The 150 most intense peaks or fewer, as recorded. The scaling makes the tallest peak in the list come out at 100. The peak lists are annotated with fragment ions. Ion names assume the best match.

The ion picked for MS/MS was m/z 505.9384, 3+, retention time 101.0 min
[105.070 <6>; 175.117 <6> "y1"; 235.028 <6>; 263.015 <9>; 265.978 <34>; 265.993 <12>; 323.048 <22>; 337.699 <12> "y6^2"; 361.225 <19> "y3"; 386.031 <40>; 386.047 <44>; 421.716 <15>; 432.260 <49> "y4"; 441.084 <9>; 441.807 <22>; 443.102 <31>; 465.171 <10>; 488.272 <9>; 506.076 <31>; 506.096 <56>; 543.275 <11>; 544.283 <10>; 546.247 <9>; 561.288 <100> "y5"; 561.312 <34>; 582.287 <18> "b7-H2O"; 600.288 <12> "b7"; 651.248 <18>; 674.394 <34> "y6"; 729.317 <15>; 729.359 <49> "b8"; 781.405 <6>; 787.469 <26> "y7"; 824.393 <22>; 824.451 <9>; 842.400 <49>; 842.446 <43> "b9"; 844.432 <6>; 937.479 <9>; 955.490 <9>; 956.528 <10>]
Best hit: TPGSGSLELIEASVR
ID confidence: 0.99
Modifications: none
Formula: C64H110N18O24
Cleavages seen: 7 of 14
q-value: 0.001
Species: Fasciola hepatica
Observed mass: 1514.793 Da
Stretches of unproven order: T1-L7, S13-V14

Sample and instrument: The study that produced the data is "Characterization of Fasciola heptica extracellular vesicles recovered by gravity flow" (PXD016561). Sample source (organism): Fasciola hepatica. The sample: material: extracellular vesicles from excretory-secretory products; time: adult stage, 5 h culture; extract: gravity flow dialysis isolation. Digestion: trypsin.